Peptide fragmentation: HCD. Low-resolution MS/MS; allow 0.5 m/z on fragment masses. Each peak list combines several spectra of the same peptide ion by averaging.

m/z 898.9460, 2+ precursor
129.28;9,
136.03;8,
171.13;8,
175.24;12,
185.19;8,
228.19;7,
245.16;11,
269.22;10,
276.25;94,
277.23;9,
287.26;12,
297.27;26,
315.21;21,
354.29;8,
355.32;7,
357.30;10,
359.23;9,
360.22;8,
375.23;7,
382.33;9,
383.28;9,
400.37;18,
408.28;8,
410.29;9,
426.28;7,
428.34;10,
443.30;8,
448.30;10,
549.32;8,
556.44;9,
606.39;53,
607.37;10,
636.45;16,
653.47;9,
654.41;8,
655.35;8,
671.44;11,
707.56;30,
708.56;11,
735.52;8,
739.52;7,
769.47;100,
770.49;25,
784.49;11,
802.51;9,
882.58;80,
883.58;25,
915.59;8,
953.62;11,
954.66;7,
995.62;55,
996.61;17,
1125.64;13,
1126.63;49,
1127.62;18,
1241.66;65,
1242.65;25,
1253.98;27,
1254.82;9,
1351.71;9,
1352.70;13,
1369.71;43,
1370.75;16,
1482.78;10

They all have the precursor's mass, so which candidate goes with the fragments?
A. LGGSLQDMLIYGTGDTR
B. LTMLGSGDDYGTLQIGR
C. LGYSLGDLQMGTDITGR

(A)
Compare the matched b and y ions: 20 for A, 1 for B and 3 for C.

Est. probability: 99%
Matched peaks: 769.47: y(7); 276.25: y(2); 882.58: y(8); 1241.66: y(11); 995.62: y(9); 606.39: y(6); 1126.63: y(10); 1369.71: y(12); 297.27: b(4)-H2O; 1242.65: y(11) iso1; 770.49: y(7) iso1; 883.58: y(8) iso1; 315.21: b(4); 1127.62: y(10) iso1; 400.37: a(5); 996.61: y(9) iso1; 1370.75: y(12) iso1; 1352.70: y(12)-NH3; 175.24: y(1); 287.26: a(4); 671.44: b(7); 784.49: b(8)-H2O; 1482.78: y(13); 448.30: y(4); 428.34: b(5); 607.37: y(6) iso1; 556.44: b(6); 802.51: b(8); 410.29: b(5)-H2O; 1351.71: y(12)-H2O; 653.47: b(7)-H2O; 549.32: y(5); 171.13: b(2); 915.59: b(9); 136.03: immonium Y; 228.19: b(3)